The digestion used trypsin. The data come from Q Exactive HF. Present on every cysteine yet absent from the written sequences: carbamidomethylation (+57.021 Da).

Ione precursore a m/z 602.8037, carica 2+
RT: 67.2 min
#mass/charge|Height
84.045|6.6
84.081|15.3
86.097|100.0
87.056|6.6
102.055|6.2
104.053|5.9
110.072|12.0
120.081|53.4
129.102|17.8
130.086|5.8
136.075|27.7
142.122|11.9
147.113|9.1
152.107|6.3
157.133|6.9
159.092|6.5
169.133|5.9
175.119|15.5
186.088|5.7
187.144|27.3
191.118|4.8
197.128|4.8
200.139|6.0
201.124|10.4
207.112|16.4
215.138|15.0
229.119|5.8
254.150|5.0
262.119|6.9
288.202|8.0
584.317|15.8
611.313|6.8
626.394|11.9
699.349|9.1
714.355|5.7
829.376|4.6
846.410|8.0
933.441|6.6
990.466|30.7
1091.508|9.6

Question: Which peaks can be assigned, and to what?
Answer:
y1 175.119
y4 584.317
y5 699.349
y6 846.410
y7 933.441
y8 990.466
y9 1091.508
b2 215.138
y6-NH3 829.376
b2-H2O 197.128
b3-H2O 254.150
a2 187.144
imm. L/I 86.097
imm. F 120.081
imm. Y 136.075

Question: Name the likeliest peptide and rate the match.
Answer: LTGSFDYFVR (99%)

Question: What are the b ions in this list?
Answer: b2.

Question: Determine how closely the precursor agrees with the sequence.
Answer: The error is +0.4 ppm, given a calculated m/z of 602.8035.